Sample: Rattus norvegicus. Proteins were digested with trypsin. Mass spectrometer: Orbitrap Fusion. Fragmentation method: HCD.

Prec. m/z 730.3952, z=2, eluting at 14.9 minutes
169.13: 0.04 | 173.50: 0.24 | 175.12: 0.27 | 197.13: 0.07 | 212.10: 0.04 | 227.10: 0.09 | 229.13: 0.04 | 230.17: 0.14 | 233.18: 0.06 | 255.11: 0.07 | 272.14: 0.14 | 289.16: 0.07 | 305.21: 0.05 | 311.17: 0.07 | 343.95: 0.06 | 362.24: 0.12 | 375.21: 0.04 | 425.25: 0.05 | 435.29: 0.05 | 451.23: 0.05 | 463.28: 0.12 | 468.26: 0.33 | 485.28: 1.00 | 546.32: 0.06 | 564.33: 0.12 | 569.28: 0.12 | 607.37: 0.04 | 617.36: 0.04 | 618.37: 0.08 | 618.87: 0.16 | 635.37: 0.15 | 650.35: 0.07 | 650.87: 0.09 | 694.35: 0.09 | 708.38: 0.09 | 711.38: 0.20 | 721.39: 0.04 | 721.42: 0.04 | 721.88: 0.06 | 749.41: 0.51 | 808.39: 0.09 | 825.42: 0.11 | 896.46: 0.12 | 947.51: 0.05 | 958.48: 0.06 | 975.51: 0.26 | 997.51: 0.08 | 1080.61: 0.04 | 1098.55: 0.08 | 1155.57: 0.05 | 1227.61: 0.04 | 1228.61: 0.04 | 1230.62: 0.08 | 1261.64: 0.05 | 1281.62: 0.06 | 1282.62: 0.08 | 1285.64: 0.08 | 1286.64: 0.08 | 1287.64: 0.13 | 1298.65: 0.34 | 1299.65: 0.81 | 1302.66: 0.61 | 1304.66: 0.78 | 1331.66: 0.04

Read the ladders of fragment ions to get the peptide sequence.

Precursor record: m/z 730.3952 | charge 2+ | neutral mass 1458.776 Da.

y series, read from the C-terminus, starting from water plus a proton (19.018):
y1 175.12: +156.10 = R
y2 289.16: +114.04 = N
y4 485.28: +196.12 = possibly P + V (order not shown)
y6 711.38: +226.10 = possibly E + P (order not shown)
y7 825.42: +114.04 = N
y8 896.46: +71.04 = A
y9 997.51: +101.05 = T
y10 1098.55: +101.04 = T
From: last y ion; to: whole peptide (MH+); difference: 361.23 = G with the terminal +304.21

Stepping through the b ions from the N-terminus, beginning from a proton (1.007):
b1 362.24: +361.23 = G with the terminal +304.21
b2 463.28: +101.04 = T
b3 564.33: +101.05 = T
b4 635.37: +71.04 = A
b5 749.41: +114.04 = N
b7 975.51: +226.10 = possibly E + P (order not shown)

From these steps alone: [+304.2071]-GTTAN(226.10 Da)(196.12 Da)NR.

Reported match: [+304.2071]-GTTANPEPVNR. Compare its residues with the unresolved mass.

226.10 = PE (calculated 226.095)
196.12 = PV (calculated 196.121)
Whole peptide: calculated 1458.775 Da, measured 1458.776.

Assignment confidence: almost certain, 99%
Annotated peaks: y1 = 175.12; y2 = 289.16; y4 = 485.28; y6 = 711.38; y7 = 825.42; y8 = 896.46; y9 = 997.51; y10 = 1098.55; b1 = 362.24; b2 = 463.28; b3 = 564.33; b4 = 635.37; b5 = 749.41; b7 = 975.51; y2-NH3 = 272.14; y4-NH3 = 468.26; y6-NH3 = 694.35; y7-NH3 = 808.39; b3-H2O = 546.32; b4-H2O = 617.36; b7-NH3 = 958.48; a2 = 435.29; a4 = 607.37; a5 = 721.42; a7 = 947.51; p-H2O^2 = 721.39; p-NH3^2 = 721.88; internal PV-CO = 169.13; internal PV = 197.13; internal NP = 212.10; internal PE = 227.10; internal PVN = 311.17; intact tag = 305.21